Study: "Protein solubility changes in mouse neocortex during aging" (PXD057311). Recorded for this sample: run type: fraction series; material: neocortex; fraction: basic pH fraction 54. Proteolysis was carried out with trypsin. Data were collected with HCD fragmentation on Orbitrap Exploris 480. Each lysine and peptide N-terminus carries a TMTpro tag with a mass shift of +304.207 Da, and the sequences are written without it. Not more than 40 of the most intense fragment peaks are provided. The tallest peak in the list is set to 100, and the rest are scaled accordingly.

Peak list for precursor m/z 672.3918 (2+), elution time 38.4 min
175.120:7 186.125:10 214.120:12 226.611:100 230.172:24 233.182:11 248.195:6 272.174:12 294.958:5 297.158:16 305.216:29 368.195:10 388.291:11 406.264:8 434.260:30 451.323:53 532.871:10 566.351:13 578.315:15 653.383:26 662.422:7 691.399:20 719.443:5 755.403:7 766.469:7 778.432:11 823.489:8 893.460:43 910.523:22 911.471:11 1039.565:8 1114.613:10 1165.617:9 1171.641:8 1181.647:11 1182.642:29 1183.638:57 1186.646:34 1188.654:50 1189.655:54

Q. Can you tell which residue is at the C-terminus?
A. K, lysine.

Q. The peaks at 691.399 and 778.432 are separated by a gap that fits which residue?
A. Difference 87.033, in line with serine (S) (residue mass 87.032).

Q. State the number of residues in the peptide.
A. 7 residues long.

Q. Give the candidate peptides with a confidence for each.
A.
  ESGLSDK (0.99)

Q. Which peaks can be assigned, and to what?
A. 305.216 is tag ion | 406.264 is a1 | 434.260 is b1 | 451.323 is y1 | 566.351 is y2 | 578.315 is b3 | 653.383 is y3 | 691.399 is b4 | 766.469 is y4 | 778.432 is b5 | 823.489 is y5 | 893.460 is b6 | 910.523 is y6

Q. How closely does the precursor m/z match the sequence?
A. theoretical_mz=672.3867; error=+7.5 ppm.

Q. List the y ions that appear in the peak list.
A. y1, y2, y3, y4, y5 and y6.

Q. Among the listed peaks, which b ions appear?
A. b1, b3, b4, b5 and b6.